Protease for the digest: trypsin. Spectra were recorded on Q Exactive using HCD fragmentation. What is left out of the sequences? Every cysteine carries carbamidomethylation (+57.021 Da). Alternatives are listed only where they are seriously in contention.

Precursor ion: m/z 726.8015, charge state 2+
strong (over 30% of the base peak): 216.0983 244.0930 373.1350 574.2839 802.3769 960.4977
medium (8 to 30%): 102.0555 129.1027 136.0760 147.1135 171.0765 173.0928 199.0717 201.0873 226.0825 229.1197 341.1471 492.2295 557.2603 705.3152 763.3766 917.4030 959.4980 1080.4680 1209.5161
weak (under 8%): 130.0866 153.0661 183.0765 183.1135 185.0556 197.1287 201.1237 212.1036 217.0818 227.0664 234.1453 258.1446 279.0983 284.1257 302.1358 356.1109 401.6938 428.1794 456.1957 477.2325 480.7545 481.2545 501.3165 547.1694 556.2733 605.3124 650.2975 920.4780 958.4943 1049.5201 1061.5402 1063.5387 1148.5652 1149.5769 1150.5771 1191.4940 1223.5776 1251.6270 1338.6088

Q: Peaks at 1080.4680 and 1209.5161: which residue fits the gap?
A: They sit 129.0481 apart, and that matches glutamate (E) (residue mass 129.0426).

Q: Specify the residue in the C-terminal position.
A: The residue is lysine (K).

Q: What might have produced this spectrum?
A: {"NEEYDPMPNESK": "very high"}

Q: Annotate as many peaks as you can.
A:
y7 802.3769
y5 574.2839
b2 244.0930
b3 373.1350
a2 216.0983
y8 917.4030
y9 1080.4680
imm E 102.0555
y10 1209.5161
b2-H2O 226.0825
imm Y 136.0760
internal PNE 341.1471
internal ES-H2O 199.0717
y5-NH3 557.2603
y1-H2O 129.1027
y6 705.3152
y1 147.1135
y5-H2O 556.2733
b2-NH3 227.0664
b3-NH3 356.1109
y2 234.1453
y7++ 401.6938
y10-H2O 1191.4940
y4 477.2325
internal PN 212.1036
internal PNES 428.1794
internal YD 279.0983
y1-NH3 130.0866
internal ES 217.0818

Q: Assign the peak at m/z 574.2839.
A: The peak at m/z 574.2839 comes from y5, that is, the last 5 residues (PNESK), charge 1+.

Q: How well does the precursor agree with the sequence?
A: The m/z calculates to 726.8010, so the error is +0.7 ppm.